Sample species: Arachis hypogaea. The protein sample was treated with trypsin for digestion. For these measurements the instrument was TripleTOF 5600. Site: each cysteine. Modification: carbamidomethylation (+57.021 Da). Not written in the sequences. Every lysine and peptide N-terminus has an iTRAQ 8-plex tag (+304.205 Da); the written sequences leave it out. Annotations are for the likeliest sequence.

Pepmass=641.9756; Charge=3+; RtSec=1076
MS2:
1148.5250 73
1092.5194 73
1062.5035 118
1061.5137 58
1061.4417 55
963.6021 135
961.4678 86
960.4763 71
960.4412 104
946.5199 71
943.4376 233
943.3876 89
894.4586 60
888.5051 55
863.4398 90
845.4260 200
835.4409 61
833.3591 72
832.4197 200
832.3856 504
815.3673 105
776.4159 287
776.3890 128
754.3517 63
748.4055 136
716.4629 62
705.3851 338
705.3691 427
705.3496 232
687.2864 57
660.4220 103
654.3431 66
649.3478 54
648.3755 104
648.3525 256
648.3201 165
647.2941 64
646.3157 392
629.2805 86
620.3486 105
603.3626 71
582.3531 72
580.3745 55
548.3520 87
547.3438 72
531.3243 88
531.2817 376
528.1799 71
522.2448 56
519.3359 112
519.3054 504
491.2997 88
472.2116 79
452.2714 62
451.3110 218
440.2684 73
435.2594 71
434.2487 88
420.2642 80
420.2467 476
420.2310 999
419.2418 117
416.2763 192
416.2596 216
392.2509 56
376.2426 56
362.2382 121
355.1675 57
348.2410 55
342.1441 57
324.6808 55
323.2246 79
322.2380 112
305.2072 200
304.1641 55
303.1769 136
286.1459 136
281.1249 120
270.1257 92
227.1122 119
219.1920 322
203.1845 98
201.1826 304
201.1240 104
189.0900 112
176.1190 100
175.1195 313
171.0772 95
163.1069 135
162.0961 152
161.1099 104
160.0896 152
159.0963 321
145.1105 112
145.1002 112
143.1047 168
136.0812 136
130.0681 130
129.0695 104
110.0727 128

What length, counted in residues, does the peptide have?
14 residues.

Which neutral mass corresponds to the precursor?
1922.905 Da, where the mass equals 3 times (m/z − 1.00728).

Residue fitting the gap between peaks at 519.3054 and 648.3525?
A gap of 129.0471 fits glutamate (E), residue mass 129.0426.

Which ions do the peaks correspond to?
- y1+, 175.1195
- y2+, 303.1769
- y3+, 416.2596
- y4+, 531.2817
- y5+, 646.3157
- y6+, 832.3856
- y7+, 960.4412
- y8+, 1061.5137
- y9+, 1148.5250
- b1+, 420.2467
- b2+, 519.3054
- b3+, 648.3525
- b4+, 705.3691
- b5+, 776.4159
- b6+, 863.4398
- y2-NH3+, 286.1459
- y5-NH3+, 629.2805
- y6-NH3+, 815.3673
- y7-NH3+, 943.4376
- y7-NH3++, 472.2116
- y8-H2O++, 522.2448
- b6-H2O+, 845.4260
- a1+, 392.2509
- a3+, 620.3486
- a6+, 835.4409

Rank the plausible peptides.
DVEGASTQWDDIQR
ID confidence: 0.99

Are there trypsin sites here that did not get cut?
There are none.

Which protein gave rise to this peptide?
Phosducin domain-containing protein (DS421_19g652120, A0A6B9VAV7), residues 10 to 23 (other genes whose proteins hold it: 3).

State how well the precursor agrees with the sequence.
m/z calculated: 641.9832. Resulting error: -11.8 ppm.